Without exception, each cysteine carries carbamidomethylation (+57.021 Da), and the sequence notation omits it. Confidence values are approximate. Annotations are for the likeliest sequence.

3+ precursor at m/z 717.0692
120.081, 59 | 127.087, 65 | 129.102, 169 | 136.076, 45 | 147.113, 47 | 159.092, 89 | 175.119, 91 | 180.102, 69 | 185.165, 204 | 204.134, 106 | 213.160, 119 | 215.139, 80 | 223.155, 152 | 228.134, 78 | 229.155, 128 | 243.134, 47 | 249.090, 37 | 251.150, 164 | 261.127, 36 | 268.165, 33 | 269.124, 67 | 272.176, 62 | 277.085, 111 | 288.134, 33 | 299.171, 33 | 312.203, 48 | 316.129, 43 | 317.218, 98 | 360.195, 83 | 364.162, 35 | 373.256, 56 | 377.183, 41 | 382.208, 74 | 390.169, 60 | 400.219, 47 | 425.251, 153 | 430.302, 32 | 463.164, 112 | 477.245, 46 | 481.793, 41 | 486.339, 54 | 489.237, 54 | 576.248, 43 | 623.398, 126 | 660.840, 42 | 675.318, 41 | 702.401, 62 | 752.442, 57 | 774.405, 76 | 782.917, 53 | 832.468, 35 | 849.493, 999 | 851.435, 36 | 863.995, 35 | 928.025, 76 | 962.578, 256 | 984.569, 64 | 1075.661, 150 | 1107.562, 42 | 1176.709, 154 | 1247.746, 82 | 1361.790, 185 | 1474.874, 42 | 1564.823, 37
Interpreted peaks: 849.493 (y(7)), 962.578 (y(8)), 185.165 (a(2)), 1361.790 (y(12)), 251.150 (HI internal), 1176.709 (y(10)), 425.251 (y(7) 2+), 223.155 (HI-CO internal), 1075.661 (y(9)), 623.398 (y(5)), 213.160 (b(2)), 463.164 (M(+15.99)EW internal), 277.085 (M(+15.99)E internal), 175.119 (y(1)), 159.092 (immonium W), 360.195 (b(3)), 1247.746 (y(11)), 215.139 (TL internal), 228.134 (IN internal), 390.169 (LM(+15.99)E internal), 752.442 (y(6)), 373.256 (y(3)), 486.339 (y(4)), 489.237 (b(4)), 312.203 (y(5) 2+), 400.219 (INAT internal), 477.245 (LPEH internal), 316.129 (EW internal), 576.248 (LM(+15.99)EW internal), 1474.874 (y(13)), 675.318 (b(5)), 481.793 (y(8) 2+), 249.090 (M(+15.99)E-CO internal), 261.127 (LM(+15.99) internal), 364.162 (PEH internal), 832.468 (y(7)-NH3), 288.134 (EW-CO internal), 299.171 (INA internal)
Best hit: VLM(+15.99)EWINATLLPEHIVVR, 99%
Molecular formula: C99H161N25O26S
Calculated mass: 2148.1765 Da
Error: +4.3 ppm
Share of listed intensity explained: 72%
Backbone bonds with an ion: 15 of 17
Protein match: Gamma-parvin (PARVG, Q9HBI0)
Residues: 49-66

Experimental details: The sample comes from Homo sapiens. The sample: clinical group: histologically normal; time: adult; material: natural killer cells; extract: basic reversed-phase peptide fractionation; method: basic reversed-phase fractionation, LTQ Orbitrap Elite; fraction: 15. Proteins were proteolysed with trypsin. Fragmentation by HCD.